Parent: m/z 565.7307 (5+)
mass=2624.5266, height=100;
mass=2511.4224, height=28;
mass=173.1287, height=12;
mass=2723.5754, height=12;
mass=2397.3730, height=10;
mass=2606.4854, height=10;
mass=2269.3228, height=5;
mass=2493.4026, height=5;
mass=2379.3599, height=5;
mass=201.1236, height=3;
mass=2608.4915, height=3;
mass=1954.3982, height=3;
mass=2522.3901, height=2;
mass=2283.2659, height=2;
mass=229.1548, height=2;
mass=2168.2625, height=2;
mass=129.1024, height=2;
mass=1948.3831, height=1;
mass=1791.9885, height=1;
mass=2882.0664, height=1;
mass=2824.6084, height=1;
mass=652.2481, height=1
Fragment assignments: 173.1287 a(2) | 201.1236 b(2) | 229.1548 y(2) | 2168.2625 y(17) | 2269.3228 y(18) | 2379.3599 y(19)-H2O | 2397.3730 y(19) | 2493.4026 y(20)-H2O | 2511.4224 y(20) | 2606.4854 y(21)-H2O | 2624.5266 y(21) | 2723.5754 y(22) | 2824.6084 parent
First choice: TVINQTQKENLRKFYKGKKYKPL (strong)
Molecular formula: C130H214N36O34; Matched intensity: 92%; Protein match: Large ribosomal subunit protein uL29 (RPL35, Q3MHM7); Position in protein: 59-81; Taxon: Bos taurus

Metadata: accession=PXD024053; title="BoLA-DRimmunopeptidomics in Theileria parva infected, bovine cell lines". Sample origin: Bos taurus. No protease step here; the peptides were measured undigested.